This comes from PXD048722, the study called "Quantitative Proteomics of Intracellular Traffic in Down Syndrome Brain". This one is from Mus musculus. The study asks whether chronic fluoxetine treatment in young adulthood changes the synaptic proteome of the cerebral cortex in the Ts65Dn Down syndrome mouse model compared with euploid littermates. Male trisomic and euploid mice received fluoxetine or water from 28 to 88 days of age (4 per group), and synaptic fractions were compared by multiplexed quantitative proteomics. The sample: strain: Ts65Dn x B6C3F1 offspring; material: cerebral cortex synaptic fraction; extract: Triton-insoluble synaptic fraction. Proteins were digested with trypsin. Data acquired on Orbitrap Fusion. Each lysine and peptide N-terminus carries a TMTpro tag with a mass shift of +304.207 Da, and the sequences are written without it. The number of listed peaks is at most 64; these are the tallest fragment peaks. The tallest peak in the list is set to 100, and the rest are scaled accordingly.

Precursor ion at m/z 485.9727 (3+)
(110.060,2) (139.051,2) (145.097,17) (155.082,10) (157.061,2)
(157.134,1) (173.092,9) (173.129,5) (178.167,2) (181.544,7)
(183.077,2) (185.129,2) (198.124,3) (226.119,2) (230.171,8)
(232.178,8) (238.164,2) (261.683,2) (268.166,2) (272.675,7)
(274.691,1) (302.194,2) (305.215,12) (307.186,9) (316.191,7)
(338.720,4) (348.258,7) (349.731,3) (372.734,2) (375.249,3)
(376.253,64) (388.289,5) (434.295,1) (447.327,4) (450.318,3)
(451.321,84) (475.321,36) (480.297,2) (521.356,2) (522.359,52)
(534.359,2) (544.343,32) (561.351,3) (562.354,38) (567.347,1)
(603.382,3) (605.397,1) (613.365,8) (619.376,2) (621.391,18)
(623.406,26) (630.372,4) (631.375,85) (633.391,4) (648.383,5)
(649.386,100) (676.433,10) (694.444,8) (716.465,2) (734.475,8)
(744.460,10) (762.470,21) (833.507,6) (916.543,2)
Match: AVSSLATAK, probability 0.99
Mods: only the fixed ones
Calculated mass: 1454.8954 Da
Precursor error: +0.6 ppm
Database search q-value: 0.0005
Neutral mass: 1454.896 Da
Order taken from the database: none
Ion assignments:
649.386 → b4
631.375 → b4-H2O
451.321 → y1
376.253 → b1
522.359 → y2
562.354 → b3
475.321 → b2
544.343 → b3-H2O
623.406 → y3
762.470 → b5
621.391 → a4
145.097 → internal-AT-CO
305.215 → intact tag
155.082 → internal-AT-H2O
676.433 → y4-H2O
744.460 → b5-H2O
173.092 → internal-AT
734.475 → a5
694.444 → y4
348.258 → a1
833.507 → b6
447.327 → a2
338.720 → y4-H2O^2+
534.359 → a3
185.129 → internal-LA
480.297 → precursor-NH3^3+
261.683 → y2^2+
916.543 → b7-H2O
157.134 → internal-LA-CO
605.397 → y3-H2O
434.295 → y1-NH3